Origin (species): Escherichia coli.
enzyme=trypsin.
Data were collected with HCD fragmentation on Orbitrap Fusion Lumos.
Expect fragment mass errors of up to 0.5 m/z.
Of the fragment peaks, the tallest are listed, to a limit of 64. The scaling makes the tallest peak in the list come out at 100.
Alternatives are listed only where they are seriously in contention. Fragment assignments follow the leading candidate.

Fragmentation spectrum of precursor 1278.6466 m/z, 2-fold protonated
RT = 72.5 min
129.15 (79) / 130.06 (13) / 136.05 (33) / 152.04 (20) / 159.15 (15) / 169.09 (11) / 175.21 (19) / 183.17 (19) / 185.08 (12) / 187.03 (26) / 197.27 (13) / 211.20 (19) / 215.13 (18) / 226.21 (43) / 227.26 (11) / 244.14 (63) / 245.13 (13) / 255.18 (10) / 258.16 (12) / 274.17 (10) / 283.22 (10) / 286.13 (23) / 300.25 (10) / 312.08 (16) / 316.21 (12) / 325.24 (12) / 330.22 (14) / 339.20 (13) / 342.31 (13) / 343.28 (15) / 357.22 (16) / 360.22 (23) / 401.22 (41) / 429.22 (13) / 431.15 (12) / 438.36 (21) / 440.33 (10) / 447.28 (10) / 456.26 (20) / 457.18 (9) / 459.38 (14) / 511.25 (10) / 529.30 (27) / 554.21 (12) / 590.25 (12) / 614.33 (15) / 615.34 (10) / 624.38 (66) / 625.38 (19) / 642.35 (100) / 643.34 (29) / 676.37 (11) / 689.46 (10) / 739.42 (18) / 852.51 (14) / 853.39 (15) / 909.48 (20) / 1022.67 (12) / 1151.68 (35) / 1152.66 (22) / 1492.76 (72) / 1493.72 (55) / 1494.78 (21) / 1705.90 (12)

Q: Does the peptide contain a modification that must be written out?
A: None to report.

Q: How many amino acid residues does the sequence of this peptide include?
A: 23 residues.

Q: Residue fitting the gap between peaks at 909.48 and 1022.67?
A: The separation is 113.19, consistent with leucine or isoleucine (L/I) at residue mass 113.08.

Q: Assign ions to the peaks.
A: 175.21 = y1 +R; 274.17 = y2 +V; 459.38 = y4 +NA; 590.25 = y5 +M; 689.46 = y6 +V; 909.48 = y8 +GY; 1022.67 = y9 +L; 1151.68 = y10 +E; 1492.76 = y13 +PED; 187.03 = b2 +AD; 286.13 = b3 +V; 401.22 = b4 +D; 529.30 = b5 +K; 642.35 = b6 +L; 739.42 = b7 +P; 169.09 = b2-H2O; 511.25 = b5-H2O; 624.38 = b6-H2O; 159.15 = a2; 258.16 = a3; 614.33 = a6; 852.51 = y7 or b8; 136.05 = immonium Y; 643.34 = b6 isotope; 1152.66 = y10 isotope; 1493.72 = y13 isotope

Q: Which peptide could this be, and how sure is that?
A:
- ADVDKLPIPDPEDELGYVMNAVR: 0.90

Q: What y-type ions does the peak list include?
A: y1, y2, y4, y5, y6, y8, y9, y10 and y13.

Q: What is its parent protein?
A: Uroporphyrinogen decarboxylase (hemE, Q8X6X5), residues 107 to 129.

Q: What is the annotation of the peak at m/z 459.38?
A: m/z 459.38 is labelled y4, which refers to the last 4 residues (NAVR), charge 1+.